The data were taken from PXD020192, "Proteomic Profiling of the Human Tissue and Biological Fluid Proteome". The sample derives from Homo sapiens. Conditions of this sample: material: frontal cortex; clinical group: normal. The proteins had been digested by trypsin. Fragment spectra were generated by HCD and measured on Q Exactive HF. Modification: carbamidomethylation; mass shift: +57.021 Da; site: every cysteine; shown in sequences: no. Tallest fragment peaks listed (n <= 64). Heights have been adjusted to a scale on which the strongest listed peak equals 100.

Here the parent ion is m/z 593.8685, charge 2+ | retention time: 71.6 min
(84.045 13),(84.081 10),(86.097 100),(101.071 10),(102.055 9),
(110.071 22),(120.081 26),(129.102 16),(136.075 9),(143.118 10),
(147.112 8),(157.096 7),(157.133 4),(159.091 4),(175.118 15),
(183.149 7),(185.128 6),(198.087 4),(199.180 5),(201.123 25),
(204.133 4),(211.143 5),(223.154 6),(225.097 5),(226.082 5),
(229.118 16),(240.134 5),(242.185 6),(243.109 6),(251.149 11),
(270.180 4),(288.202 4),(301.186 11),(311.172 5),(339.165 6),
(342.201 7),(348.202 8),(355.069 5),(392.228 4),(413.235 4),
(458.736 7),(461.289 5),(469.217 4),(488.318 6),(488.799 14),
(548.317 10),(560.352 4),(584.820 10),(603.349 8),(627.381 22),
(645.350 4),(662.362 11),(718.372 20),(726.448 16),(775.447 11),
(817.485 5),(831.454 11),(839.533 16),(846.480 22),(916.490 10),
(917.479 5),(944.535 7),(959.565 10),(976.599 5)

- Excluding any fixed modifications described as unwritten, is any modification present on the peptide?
  None to report.

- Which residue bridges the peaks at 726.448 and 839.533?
  The difference is 113.085, which corresponds to leucine or isoleucine (L/I), residue mass 113.084.

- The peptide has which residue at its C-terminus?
  That is arginine (R).

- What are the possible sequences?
  PLHLVPLIER
Estimated confidence: 0.99

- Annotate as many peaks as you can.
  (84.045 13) imm. E-H2O,(84.081 10) n/a,(86.097 100) imm. L/I,(101.071 10) n/a,(102.055 9) imm. E,
(110.071 22) imm. H,(120.081 26) n/a,(129.102 16) n/a,(136.075 9) n/a,(143.118 10) n/a,
(147.112 8) n/a,(157.096 7) n/a,(157.133 4) n/a,(159.091 4) n/a,(175.118 15) y1,
(183.149 7) a2,(185.128 6) n/a,(198.087 4) n/a,(199.180 5) n/a,(201.123 25) n/a,
(204.133 4) n/a,(211.143 5) b2,(223.154 6) n/a,(225.097 5) n/a,(226.082 5) n/a,
(229.118 16) n/a,(240.134 5) n/a,(242.185 6) n/a,(243.109 6) n/a,(251.149 11) n/a,
(270.180 4) n/a,(288.202 4) n/a,(301.186 11) n/a,(311.172 5) n/a,(339.165 6) n/a,
(342.201 7) n/a,(348.202 8) b3,(355.069 5) n/a,(392.228 4) n/a,(413.235 4) n/a,
(458.736 7) n/a,(461.289 5) b4,(469.217 4) n/a,(488.318 6) n/a,(488.799 14) y8++,
(548.317 10) n/a,(560.352 4) b5,(584.820 10) n/a,(603.349 8) n/a,(627.381 22) y5,
(645.350 4) n/a,(662.362 11) n/a,(718.372 20) n/a,(726.448 16) y6,(775.447 11) n/a,
(817.485 5) n/a,(831.454 11) n/a,(839.533 16) y7,(846.480 22) n/a,(916.490 10) n/a,
(917.479 5) n/a,(944.535 7) n/a,(959.565 10) y8-NH3,(976.599 5) y8